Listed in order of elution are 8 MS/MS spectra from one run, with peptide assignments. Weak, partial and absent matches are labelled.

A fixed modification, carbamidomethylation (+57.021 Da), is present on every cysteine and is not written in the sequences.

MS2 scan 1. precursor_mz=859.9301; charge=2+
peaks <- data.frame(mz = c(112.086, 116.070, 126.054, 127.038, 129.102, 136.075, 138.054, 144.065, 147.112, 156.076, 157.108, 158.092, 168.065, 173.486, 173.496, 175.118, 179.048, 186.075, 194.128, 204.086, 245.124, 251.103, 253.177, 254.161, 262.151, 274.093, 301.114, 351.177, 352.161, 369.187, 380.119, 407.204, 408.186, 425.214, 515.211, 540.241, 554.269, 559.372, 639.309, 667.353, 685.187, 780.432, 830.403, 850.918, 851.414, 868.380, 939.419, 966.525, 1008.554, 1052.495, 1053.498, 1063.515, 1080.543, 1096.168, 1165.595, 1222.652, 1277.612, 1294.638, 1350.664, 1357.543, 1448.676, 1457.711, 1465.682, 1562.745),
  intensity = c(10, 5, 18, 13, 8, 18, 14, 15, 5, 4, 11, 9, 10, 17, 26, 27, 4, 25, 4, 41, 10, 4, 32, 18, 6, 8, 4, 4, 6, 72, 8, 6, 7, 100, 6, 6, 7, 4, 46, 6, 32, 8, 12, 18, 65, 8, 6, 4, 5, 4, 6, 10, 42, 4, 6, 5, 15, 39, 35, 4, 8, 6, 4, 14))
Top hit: RPDGQILAGGDVDYSR
Probability correct: 0.99
Bond coverage: 12 of 15
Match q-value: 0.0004
Stretches of unproven order: G4-Q5, G9-D11
Fragment annotation: Imm-R-NH3 112.086; Imm-Y 136.075; y1-H2O 157.108; y1-NH3 158.092; y1 175.118; y2-NH3 245.124; int. YS 251.103; b2 254.161; y2 262.151; int. DGQ 301.114; b3-H2O 351.177; b3-NH3 352.161; b3 369.187; y3-H2O 407.204; y3-NH3 408.186; y3 425.214; y4 540.241; b5 554.269; y5 639.309; b6 667.353; b7 780.432; p-H2O++ 850.918; p-NH3++ 851.414; y8 868.380; y9 939.419; y10 1052.495; b11-NH3 1063.515; b11 1080.543; y11 1165.595; b13-NH3 1277.612; b13 1294.638; y13 1350.664; y14-NH3 1448.676; b14 1457.711; y14 1465.682; y15 1562.745

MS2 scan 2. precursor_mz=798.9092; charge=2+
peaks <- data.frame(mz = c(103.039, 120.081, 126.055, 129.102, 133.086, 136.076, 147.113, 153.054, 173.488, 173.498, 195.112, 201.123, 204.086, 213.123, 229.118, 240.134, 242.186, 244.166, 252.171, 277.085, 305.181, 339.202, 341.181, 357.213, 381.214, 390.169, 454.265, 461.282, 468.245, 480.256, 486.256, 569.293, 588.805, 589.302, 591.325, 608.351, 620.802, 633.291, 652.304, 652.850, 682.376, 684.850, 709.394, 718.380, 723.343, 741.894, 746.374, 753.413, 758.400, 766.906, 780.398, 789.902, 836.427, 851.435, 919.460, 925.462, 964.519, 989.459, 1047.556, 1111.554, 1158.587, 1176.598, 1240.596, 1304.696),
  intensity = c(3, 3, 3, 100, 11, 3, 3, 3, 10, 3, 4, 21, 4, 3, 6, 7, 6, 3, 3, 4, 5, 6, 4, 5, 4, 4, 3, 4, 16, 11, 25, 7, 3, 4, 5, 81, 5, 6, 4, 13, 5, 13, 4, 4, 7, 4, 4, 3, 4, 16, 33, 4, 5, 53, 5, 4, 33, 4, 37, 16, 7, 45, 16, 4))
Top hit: DLKEM[+15.9949]LAGDFRTGK
Probability correct: 0.99
Bond coverage: 10 of 13
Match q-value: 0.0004
Stretches of unproven order: D1-L2, G8-D9, T12-G13
Fragment annotation: Imm-F 120.081; y1-H2O 129.102; y1 147.113; a2 201.123; b2 229.118; int. LK 242.186; int. EM[+15.9949] 277.085; y3 305.181; b3-H2O 339.202; b3 357.213; int. EM[+15.9949]L 390.169; y4 461.282; b4-H2O 468.245; b4 486.256; b5-CH4SO 569.293; y11-CH4SO++ 588.805; y11-CH4SO++ M+1 589.302; y5-NH3 591.325; y5 608.351; y11++ 620.802; b5 633.291; y12-CH4SO++ 652.850; b6-CH4SO 682.376; y12++ 684.850; a6 718.380; b6 746.374; b7-CH4SO 753.413; p-CH4SO++ 766.906; y7 780.398; p-H2O++ 789.902; y8 851.435; b9-CH4SO 925.462; y9 964.519; b9 989.459; y10-CH4SO 1047.556; y10 1111.554; y11-CH4SO 1176.598; y11 1240.596; y12-CH4SO 1304.696

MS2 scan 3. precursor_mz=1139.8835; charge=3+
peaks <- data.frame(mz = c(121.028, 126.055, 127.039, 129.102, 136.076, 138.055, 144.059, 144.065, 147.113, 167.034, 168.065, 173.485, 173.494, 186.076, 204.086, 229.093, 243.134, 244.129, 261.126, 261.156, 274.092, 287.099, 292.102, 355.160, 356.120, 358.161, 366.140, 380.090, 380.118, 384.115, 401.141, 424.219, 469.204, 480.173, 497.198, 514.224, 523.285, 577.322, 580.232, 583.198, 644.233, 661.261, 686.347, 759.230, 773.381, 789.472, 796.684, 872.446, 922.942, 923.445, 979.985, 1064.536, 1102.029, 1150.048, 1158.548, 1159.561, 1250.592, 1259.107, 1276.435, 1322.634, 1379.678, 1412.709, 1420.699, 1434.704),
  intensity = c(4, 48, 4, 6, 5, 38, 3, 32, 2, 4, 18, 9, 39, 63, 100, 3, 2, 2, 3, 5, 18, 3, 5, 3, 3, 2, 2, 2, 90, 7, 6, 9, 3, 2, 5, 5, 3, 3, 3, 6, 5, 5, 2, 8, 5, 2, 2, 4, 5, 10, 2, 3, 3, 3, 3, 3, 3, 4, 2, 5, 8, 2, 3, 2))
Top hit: DGNNLM[+15.9949]IQSLNADRTSLNEEEGKVSYVYNK
Probability correct: 0.90
Bond coverage: 13 of 29
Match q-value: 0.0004
Stretches of unproven order: D1-N3, Q8-L10, N11-K23
Fragment annotation: y1-H2O 129.102; Imm-Y 136.076; y1 147.113; y2-NH3 244.129; y2 261.156; b3 287.099; b4-NH3 384.115; b4 401.141; y3 424.219; b5-NH3 497.198; b5 514.224; y4 523.285; b6-NH3 644.233; b6 661.261; y5 686.347; y6 773.381; y7 872.446; y20-NH3++ 1150.048; y20++ 1158.548; y23++ 1322.634

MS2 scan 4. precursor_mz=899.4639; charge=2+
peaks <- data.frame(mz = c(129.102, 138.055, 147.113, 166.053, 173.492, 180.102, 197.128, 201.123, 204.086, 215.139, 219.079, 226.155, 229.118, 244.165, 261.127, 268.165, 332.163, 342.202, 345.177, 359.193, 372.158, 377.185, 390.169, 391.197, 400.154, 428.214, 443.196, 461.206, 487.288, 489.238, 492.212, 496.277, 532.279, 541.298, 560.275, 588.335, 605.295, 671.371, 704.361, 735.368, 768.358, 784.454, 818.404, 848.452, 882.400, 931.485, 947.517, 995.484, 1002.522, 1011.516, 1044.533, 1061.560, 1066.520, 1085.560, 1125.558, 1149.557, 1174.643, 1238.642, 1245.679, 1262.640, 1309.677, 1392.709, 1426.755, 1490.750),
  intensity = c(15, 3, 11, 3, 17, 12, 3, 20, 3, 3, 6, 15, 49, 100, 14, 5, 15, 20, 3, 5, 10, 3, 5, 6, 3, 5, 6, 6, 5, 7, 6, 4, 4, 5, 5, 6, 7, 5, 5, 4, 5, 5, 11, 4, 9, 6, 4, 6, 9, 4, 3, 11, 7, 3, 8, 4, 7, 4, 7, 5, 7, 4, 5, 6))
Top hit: VELM[+15.9949]ALNYLM[+15.9949]TKDPK
Probability correct: 0.99
Bond coverage: 13 of 14
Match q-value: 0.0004
Stretches of unproven order: V1-E2
Fragment annotation: y1-H2O 129.102; y1 147.113; a2 201.123; int. M[+15.9949]A 219.079; y2-H2O 226.155; b2 229.118; y2 244.165; int. LM[+15.9949] 261.127; int. LM[+15.9949]A 332.163; b3 342.202; int. TKD 345.177; y3 359.193; int. ELM[+15.9949]-H2O 372.158; int. M[+15.9949]TK 377.185; int. ELM[+15.9949] 390.169; int. LNY 391.197; int. ELM[+15.9949]A 461.206; y4 487.288; b4 489.238; int. M[+15.9949]TKD 492.212; b5-CH4SO 496.277; a5 532.279; b5 560.275; y5 588.335; y6-CH4SO 671.371; y6 735.368; y7-CH4SO 784.454; y7 848.452; y8-CH4SO 947.517; y8 1011.516; y9-CH4SO 1061.560; y9 1125.558; y10-CH4SO 1174.643; y10 1238.642; y11-CH4SO 1245.679; y11 1309.677; y12-CH4SO 1392.709; b13-CH4SO 1490.750

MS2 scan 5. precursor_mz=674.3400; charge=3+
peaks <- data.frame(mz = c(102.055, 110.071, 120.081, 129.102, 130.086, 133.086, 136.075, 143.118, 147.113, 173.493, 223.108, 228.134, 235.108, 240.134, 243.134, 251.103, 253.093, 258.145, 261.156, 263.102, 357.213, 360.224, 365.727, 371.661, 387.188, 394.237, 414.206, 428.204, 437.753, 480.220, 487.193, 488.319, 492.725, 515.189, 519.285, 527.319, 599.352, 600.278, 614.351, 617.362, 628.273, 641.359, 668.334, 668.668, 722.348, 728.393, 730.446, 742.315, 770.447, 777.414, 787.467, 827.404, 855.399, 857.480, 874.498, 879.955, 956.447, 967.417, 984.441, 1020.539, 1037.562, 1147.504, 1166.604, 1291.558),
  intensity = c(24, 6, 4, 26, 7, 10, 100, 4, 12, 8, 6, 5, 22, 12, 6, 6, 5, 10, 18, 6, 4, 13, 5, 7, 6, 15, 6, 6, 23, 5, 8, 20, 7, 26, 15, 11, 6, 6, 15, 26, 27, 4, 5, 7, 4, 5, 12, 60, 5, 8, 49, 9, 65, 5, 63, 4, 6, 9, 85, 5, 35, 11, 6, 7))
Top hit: DFDHINLEYSGLEKVNK
Probability correct: 0.99
Bond coverage: 14 of 16
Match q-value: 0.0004
Stretches of unproven order: D1-F2, D3-H4
Fragment annotation: Imm-E 102.055; Imm-H 110.071; Imm-F 120.081; y1-H2O 129.102; y1-NH3 130.086; Imm-Y 136.075; y1 147.113; int. YS-CO 223.108; int. IN 228.134; a2 235.108; int. EK-H2O 240.134; int. LE 243.134; int. YS 251.103; int. DH 253.093; int. EK 258.145; y2 261.156; b2 263.102; y6-NH3++ 357.213; y3 360.224; y6++ 365.727; b6++ 371.661; int. SGLE 387.188; y7++ 394.237; b7++ 428.204; y8++ 437.753; int. DHIN 480.220; a4 487.193; y4 488.319; b8++ 492.725; b4 515.189; y9++ 519.285; y5-H2O 599.352; a5 600.278; y5 617.362; b5 628.273; p-H2O+++ 668.334; p-NH3+++ 668.668; y6 730.446; b6 742.315; y7-NH3 770.447; y7 787.467; a7 827.404; b7 855.399; y8-NH3 857.480; y8 874.498; y15++ 879.955; a8 956.447; b8-NH3 967.417; b8 984.441; y9-NH3 1020.539; y9 1037.562; b9 1147.504; y10 1166.604; b11 1291.558

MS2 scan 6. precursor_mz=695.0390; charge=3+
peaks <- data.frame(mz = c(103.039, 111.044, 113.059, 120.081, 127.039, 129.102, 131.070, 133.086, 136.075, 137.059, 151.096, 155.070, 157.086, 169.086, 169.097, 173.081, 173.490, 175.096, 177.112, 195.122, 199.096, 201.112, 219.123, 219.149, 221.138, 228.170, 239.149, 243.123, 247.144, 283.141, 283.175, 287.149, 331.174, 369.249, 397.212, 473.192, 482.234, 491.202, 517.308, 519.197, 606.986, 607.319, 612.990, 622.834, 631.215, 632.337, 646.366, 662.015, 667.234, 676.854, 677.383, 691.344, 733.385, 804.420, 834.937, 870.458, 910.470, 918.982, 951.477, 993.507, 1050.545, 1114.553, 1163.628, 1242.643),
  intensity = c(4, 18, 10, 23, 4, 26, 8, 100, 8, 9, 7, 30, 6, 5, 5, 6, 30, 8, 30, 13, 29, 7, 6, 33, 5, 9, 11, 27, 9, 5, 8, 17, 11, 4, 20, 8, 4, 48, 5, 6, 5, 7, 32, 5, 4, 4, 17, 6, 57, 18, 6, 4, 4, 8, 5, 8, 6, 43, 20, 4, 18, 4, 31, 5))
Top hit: VFPANQAIKYFATDGKQGK
Probability correct: 0.99
Bond coverage: 10 of 18
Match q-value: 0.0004
Stretches of unproven order: N5-I8, Y10-F11, G15-K19
Fragment annotation: Imm-F 120.081; y1-H2O 129.102; Imm-Y 136.075; a2 219.149; b2 247.144; y5 517.308; y17+++ 612.990; y6 632.337; y18+++ 662.015; y7 733.385; y8 804.420; y15++ 834.937; y16++ 870.458; y17-NH3++ 910.470; y17++ 918.982; y10 1114.553; y11 1242.643

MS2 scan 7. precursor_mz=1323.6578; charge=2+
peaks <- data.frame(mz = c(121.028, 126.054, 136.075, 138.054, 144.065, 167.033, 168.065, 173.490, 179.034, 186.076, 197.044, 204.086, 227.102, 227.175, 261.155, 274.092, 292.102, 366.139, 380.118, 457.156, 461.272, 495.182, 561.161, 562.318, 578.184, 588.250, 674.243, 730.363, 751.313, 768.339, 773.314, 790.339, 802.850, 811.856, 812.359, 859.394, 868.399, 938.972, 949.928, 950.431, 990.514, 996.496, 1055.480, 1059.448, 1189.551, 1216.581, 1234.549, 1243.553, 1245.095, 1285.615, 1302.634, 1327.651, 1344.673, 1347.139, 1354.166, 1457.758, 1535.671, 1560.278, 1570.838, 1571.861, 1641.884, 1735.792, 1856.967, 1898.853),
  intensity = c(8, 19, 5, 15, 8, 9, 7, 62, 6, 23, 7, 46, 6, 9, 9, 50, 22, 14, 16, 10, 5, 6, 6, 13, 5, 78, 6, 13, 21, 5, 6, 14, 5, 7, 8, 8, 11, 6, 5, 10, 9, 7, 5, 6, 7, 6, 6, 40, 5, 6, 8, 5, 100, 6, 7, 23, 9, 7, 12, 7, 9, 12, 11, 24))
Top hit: NGDSGM[+15.9949]LVNTALLPDAANSNITSIGGK
Probability correct: 0.90
Bond coverage: 10 of 26
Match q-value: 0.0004
Stretches of unproven order: N1-M6, L7-V8, N9-T10, P14-A17, N18-I21, S23-I24, G25-K27
Fragment annotation: y3 261.155; y5 461.272; b6-NH3 561.161; y6 562.318; b6 578.184; b7-NH3 674.243; b8-NH3 773.314; b8 790.339; y10 990.514; b11-NH3 1059.448; b12 1189.551; b13-NH3 1285.615; b13 1302.634; y14-NH3 1327.651; y14 1344.673; y15 1457.758; y16 1570.838; y17 1641.884; y19 1856.967

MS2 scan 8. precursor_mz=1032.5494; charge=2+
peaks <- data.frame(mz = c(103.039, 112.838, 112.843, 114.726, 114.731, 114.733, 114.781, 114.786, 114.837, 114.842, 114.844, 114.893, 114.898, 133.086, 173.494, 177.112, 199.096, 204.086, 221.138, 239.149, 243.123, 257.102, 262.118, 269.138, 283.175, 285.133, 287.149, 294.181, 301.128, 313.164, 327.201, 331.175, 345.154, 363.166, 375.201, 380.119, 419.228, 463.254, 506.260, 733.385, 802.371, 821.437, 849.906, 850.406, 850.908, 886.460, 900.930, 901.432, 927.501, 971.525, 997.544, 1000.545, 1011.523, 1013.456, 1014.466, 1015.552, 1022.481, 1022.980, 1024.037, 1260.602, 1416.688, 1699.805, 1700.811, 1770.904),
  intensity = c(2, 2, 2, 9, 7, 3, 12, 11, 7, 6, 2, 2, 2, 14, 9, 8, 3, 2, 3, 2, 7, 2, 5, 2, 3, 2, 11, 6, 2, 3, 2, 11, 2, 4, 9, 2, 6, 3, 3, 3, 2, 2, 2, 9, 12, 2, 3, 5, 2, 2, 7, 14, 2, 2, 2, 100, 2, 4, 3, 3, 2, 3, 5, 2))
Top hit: VPAAM[+15.9949]IVFDKVVASNPDFK
Probability correct: 0.60
Fragment annotation: y2 294.181; y4 506.260; y13++ 733.385; p-CH4SO++ 1000.545; p-NH3++ 1024.037; b17 1770.904

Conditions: Enzymatic digestion was performed using trypsin. These are HCD spectra acquired on Orbitrap Fusion.